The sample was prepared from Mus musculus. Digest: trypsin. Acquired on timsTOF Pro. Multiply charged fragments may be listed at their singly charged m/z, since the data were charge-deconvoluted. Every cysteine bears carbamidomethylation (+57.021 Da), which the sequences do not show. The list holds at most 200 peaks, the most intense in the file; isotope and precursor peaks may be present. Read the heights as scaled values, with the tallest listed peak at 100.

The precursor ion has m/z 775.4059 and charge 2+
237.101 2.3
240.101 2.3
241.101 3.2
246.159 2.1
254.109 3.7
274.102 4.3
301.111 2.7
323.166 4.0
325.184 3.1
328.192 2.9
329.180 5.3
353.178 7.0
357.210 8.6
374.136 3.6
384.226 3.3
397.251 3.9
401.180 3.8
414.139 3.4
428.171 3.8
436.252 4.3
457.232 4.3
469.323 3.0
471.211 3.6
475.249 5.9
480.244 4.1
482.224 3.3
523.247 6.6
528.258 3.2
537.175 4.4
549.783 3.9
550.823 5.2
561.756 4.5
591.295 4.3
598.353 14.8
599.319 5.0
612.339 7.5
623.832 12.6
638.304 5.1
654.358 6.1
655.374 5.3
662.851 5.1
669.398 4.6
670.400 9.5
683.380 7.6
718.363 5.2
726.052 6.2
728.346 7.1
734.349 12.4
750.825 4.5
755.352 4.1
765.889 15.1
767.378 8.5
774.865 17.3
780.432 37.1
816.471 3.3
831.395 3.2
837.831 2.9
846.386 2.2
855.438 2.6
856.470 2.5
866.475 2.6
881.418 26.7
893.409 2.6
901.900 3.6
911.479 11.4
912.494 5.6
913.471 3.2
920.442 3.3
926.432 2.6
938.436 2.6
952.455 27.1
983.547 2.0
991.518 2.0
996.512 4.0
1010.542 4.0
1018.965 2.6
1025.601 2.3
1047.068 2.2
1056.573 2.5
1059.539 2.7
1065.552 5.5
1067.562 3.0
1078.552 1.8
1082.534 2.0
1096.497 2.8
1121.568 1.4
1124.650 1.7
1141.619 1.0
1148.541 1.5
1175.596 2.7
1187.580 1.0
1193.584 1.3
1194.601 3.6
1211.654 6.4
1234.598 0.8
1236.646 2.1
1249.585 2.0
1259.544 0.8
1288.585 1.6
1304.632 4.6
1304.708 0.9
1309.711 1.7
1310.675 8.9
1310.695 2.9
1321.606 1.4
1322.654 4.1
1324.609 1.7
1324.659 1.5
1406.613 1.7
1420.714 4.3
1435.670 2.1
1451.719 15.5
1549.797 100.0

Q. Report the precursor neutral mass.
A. Computed: 1548.797 Da. Method: (m/z − 1.00728) × 2.

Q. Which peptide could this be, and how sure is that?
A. VKEQLAFQMEQAK
Match probability: 99%
Other candidates: n/a

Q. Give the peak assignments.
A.
329.180	y(3)-17
357.210	b(3)
457.232	y(4)-18
475.249	y(4)
598.353	b(5)
669.398	b(6)
734.349	y(6)
816.471	b(7)
881.418	y(7)
952.455	y(8)
1065.552	y(9)
1175.596	y(10)-18
1187.580	b(10)-17
1193.584	y(10)
1304.632	y(11)-18
1322.654	y(11)
1549.797	precursor

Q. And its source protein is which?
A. Huntingtin-interacting protein 1-related protein (Hip1r, Q9JKY5), residues 488 to 500.

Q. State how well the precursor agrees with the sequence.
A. +0.2 ppm, based on a calculated m/z of 775.4058.

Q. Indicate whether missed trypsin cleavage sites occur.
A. Missed cleavage count: 1; located after K2.